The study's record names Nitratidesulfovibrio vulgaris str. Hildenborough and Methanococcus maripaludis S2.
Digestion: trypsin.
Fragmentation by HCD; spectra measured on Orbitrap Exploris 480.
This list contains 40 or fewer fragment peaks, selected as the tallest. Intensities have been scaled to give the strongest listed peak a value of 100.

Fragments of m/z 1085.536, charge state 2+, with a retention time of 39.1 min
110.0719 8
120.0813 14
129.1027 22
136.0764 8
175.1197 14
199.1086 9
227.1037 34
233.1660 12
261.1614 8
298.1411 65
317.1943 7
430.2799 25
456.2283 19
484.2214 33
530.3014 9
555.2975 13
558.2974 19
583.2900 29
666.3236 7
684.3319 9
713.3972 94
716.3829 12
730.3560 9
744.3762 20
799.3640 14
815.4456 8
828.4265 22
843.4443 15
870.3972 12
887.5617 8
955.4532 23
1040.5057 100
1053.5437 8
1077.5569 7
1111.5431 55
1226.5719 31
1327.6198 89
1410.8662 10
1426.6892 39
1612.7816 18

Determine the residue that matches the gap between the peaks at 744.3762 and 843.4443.
The distance between the peaks is 99.0681, which fits the residue mass of valine (V), 99.0684.

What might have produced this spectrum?
FLPEAWVTDAPDDPADLAAR
Probability: 0.99

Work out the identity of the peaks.
120.0813  imm. F
175.1197  y1
199.1086  int. PE-CO
227.1037  int. PE
233.1660  a2
261.1614  b2
298.1411  int. PEA
317.1943  y3
430.2799  y4
484.2214  int. PEAW
530.3014  a5
558.2974  b5
583.2900  int. PEAWV
713.3972  y7
716.3829  a6
744.3762  b6
815.4456  a7
828.4265  y8
843.4443  b7
955.4532  y18++
1040.5057  y10
1111.5431  y11
1226.5719  y12
1327.6198  y13
1426.6892  y14
1612.7816  y15

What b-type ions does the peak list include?
b2, b5, b6 and b7.

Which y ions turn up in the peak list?
y1, y3, y4, y7, y8, y10, y11, y12, y13, y14, y15 and y18.

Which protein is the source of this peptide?
Glycosyl transferase, group 1 family protein (DVU_2635, Q728G8, Nitratidesulfovibrio vulgaris), residues 317 to 336.